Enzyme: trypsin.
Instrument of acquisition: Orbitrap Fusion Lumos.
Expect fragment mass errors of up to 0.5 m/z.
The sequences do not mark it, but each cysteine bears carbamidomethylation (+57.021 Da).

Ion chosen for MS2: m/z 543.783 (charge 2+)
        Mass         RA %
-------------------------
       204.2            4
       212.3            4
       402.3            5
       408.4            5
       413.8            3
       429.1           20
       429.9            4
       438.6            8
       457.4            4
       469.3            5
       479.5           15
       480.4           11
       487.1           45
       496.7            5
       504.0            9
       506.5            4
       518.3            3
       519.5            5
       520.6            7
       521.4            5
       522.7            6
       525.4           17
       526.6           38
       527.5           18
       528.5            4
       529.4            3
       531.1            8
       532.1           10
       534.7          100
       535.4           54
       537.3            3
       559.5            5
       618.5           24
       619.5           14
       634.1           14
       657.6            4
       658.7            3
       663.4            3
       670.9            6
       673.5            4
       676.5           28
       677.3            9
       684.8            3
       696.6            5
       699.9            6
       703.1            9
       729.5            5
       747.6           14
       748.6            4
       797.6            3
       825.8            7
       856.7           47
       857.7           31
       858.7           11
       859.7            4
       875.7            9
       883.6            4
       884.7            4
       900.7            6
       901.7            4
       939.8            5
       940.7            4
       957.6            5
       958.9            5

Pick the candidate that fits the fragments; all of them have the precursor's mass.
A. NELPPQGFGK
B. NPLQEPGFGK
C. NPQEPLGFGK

Best fit: C
The matched b and y ions number 5 for A, 9 for B and 12 for C.

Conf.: 99%
Peak assignments:
mz,ion
204.2,y2
212.3,b2
408.4,y4
438.6,y8^2
469.3,b4
487.1,y9^2
534.7,precursor-18^2
618.5,y6
729.5,y7-18
747.6,y7
748.6,y7 M+1
875.7,y8
883.6,b8